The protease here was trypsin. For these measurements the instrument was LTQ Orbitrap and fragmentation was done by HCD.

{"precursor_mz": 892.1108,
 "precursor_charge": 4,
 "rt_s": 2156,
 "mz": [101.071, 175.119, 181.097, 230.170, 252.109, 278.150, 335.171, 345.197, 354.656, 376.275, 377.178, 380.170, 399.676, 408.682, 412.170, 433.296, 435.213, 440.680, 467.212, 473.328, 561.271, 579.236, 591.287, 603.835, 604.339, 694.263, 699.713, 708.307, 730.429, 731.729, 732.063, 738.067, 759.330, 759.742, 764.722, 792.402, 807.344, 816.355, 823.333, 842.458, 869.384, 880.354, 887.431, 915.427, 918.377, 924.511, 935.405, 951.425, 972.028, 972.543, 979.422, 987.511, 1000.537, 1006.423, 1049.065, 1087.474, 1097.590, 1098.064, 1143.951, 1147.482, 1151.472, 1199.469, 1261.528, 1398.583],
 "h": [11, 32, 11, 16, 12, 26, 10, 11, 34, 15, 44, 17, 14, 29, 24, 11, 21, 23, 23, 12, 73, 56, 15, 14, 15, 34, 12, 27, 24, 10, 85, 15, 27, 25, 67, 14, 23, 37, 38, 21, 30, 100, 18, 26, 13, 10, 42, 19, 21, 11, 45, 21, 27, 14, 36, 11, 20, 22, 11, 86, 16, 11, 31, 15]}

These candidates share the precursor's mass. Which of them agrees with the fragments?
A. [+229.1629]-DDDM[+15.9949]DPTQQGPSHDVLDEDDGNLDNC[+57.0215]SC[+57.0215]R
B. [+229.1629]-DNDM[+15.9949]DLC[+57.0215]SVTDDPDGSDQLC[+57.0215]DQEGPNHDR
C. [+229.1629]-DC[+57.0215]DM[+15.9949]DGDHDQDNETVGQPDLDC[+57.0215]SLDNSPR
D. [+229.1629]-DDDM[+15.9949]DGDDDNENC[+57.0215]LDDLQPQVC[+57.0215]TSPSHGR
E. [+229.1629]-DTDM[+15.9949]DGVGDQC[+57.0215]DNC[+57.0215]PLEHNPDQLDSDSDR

(E)
b and y ions matched: 2 for A, 2 for B, 2 for C, 2 for D and 19 for E.

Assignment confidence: firm, 99%
Peak labels: 175.119 = y(1), 377.178 = y(3), 579.236 = y(5), 694.263 = y(6), 807.344 = y(7), 935.405 = y(8), 1147.482 = y(10), 1261.528 = y(11), 1398.583 = y(12), 869.384 = y(15)^2, 1006.423 = y(17)^2, 1143.951 = y(19)^2, 345.197 = b(1), 561.271 = b(3), 708.307 = b(4), 823.333 = b(5), 880.354 = b(6), 979.422 = b(7), 1151.472 = b(9), 918.377 = y(8)-NH3, 1199.469 = y(20)-NH3^2, 759.330 = b(5)-CH4SO, 816.355 = b(6)-CH4SO, 915.427 = b(7)-CH4SO, 1087.474 = b(9)-CH4SO, 951.425 = a(7), 252.109 = internal HN, 591.287 = internal PLEHN, 101.071 = imm Q, 230.170 = intact tag